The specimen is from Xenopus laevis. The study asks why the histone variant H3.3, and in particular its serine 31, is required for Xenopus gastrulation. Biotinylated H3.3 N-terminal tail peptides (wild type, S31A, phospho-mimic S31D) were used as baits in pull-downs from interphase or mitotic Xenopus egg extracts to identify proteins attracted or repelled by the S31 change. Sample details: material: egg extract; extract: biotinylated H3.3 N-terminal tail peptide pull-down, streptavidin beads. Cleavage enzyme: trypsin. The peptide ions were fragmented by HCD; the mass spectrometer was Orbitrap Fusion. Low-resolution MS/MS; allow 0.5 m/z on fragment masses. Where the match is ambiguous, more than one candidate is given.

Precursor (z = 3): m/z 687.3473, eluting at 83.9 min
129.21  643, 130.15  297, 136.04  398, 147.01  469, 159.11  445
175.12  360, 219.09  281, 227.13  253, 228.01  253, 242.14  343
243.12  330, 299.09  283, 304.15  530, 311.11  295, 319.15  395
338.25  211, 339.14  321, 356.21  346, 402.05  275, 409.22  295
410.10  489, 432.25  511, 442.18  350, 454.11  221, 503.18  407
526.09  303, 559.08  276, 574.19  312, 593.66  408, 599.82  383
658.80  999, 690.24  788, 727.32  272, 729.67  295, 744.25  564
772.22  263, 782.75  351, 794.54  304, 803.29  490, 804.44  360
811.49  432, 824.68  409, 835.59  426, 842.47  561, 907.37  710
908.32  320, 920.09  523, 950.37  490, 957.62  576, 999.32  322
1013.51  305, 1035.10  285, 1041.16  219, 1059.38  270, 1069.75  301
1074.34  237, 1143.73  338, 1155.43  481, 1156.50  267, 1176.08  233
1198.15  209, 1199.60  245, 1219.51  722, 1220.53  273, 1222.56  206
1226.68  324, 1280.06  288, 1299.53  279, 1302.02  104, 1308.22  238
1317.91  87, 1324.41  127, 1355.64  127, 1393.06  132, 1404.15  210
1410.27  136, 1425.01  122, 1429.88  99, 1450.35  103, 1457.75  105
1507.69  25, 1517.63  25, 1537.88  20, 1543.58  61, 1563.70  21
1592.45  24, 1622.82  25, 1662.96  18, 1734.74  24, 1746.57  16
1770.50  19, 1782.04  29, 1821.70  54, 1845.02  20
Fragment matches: 147.01 -> y1, 159.11 -> imm W, 319.15 -> y3, 339.14 -> b3-NH3, 356.21 -> b3, 409.22 -> b4-H2O, 410.10 -> b4-NH3, 432.25 -> y4, 454.11 -> y8²⁺, 503.18 -> y5, 574.19 -> b5, 658.80 -> y12²⁺, 727.32 -> b7-NH3, 744.25 -> b7 or y14²⁺, 907.37 -> y8, 908.32 -> y8 isotope, 957.62 -> b18²⁺, 1219.51 -> y11, 1220.53 -> y11 isotope, 1299.53 -> y12-NH3
Peptide: QNIAFLGPPSQAM[Oxidation]WALGDK, high
Modifications: oxidation on M13; Chemical formula: C93H142N24O27S; Precursor mass error: +0.2 ppm; Matched intensity: 32%; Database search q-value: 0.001; Observed mass: 2059.020 Da; Stretches of unproven order: Q1-I3, A4-F5, L6-G7, P9-Q11, A12-W14, G17-D18